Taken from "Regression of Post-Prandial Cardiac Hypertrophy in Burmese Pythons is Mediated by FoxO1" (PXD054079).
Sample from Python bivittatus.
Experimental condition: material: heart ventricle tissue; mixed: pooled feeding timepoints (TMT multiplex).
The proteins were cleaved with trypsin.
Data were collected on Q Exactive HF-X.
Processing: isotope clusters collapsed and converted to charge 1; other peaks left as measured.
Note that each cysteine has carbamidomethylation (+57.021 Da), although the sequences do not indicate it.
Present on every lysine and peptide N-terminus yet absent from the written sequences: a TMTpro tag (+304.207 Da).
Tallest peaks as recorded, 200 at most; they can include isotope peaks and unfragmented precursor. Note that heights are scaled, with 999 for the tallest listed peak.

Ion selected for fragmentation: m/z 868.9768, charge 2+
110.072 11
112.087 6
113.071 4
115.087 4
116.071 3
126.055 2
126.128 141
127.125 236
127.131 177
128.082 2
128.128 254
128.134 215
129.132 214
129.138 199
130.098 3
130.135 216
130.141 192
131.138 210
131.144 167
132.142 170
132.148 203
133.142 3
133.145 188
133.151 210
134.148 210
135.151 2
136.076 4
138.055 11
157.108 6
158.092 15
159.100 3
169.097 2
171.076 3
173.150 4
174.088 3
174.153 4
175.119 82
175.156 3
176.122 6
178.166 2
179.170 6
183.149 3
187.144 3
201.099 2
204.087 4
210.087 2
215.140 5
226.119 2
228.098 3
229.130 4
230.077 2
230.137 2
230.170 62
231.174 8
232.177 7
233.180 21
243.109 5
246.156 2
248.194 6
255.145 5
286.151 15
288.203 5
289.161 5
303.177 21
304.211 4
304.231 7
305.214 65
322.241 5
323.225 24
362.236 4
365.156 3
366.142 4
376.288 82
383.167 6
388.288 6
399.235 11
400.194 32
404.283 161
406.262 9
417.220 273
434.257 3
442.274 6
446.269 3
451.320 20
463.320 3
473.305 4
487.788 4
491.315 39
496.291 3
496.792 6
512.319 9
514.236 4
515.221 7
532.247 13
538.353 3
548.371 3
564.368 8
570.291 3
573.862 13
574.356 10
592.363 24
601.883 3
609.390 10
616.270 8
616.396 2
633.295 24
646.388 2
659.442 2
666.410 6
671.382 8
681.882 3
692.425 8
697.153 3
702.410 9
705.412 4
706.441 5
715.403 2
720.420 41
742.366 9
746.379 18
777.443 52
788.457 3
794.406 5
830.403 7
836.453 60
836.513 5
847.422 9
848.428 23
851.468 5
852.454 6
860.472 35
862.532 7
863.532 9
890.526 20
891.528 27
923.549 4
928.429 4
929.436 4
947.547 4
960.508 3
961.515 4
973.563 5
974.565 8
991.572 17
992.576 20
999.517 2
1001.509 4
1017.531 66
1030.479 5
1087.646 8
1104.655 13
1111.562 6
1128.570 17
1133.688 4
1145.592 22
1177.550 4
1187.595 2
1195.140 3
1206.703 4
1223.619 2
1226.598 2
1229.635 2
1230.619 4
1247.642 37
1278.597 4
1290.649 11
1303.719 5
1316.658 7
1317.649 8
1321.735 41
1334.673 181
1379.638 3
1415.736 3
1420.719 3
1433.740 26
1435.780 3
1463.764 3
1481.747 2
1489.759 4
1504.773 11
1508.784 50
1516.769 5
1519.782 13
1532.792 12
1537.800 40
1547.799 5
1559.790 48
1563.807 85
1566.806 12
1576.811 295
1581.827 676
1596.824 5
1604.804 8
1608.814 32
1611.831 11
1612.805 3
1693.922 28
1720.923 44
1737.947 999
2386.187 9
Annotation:
- 112.09: R-NH3 immonium
- 126.13: reporter ion
- 127.13: reporter ion
- 127.13: reporter ion
- 128.13: reporter ion
- 128.13: reporter ion
- 129.13: reporter ion
- 129.14: reporter ion
- 130.14: reporter ion
- 130.14: reporter ion
- 131.14: reporter ion
- 131.14: reporter ion
- 132.14: reporter ion
- 132.15: reporter ion
- 133.14: reporter ion
- 133.15: reporter ion
- 133.15: reporter ion
- 134.15: reporter ion
- 135.15: reporter ion
- 157.11: y1-H2O
- 158.09: y1-NH3
- 175.12: y1
- 176.12: y1 13C
- 286.15: y2-NH3
- 303.18: y2
- 305.21: cleaved tag
- 376.29: a1
- 400.19: y3-NH3
- 404.28: b1
- 417.22: y3
- 463.32: a2
- 473.31: b2-H2O
- 491.32: b2
- 514.24: y4-H2O
- 515.22: y4-NH3
- 532.25: y4
- 564.37: a3
- 574.36: b3-H2O
- 592.36: b3
- 616.27: y5-NH3
- 633.30: y5
- 692.43: a4
- 702.41: b4-H2O
- 720.42: b4
- 746.38: y6
- 777.44: b5
- 830.40: y7-NH3
- 847.42: y7
- 862.53: a6
- 890.53: b6
- 960.51: y8
- 973.56: b7-H2O
- 991.57: b7
- 992.58: b7 13C
- 999.52: y9-H2O
- 1017.53: y9
- 1104.66: b8
- 1128.57: y10-NH3
- 1145.59: y10
Best candidate: VSTQGITLTDNQR, probability 0.99
Elemental formula: C66[13C]7H126N20[15N]2O26
Theoretical neutral mass: 1735.9389 Da
Source protein: Tensin-1 isoform X1 (TNS1, A0A9F5IFA6)
Location: 1797-1809
Protein's organism: Python bivittatus
Order not fixed by the main ion series: none